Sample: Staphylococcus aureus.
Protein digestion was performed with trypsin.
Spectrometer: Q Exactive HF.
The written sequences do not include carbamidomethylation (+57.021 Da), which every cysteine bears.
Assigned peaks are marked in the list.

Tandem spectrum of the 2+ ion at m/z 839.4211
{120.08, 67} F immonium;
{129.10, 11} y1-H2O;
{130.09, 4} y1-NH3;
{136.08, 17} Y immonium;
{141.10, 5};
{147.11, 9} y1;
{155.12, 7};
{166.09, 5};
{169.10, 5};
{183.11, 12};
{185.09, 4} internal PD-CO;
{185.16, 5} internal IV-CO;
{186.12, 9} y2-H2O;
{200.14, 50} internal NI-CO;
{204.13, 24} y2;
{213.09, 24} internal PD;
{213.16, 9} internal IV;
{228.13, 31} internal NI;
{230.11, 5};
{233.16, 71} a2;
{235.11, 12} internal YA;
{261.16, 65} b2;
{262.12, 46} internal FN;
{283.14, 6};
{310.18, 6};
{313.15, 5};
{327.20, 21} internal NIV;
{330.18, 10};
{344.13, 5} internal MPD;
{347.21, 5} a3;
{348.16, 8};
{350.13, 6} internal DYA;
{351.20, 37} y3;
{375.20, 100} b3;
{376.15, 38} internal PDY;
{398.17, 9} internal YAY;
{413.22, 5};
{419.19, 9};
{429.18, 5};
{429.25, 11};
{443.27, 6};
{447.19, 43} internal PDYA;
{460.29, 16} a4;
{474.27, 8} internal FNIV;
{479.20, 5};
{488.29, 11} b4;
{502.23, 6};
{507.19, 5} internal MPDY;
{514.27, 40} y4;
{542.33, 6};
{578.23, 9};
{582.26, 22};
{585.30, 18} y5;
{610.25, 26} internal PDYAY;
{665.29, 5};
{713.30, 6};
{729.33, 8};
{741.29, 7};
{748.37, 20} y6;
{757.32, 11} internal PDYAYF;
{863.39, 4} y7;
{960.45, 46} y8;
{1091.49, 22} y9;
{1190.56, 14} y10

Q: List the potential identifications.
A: LFNIVMPDYAYFGK [high]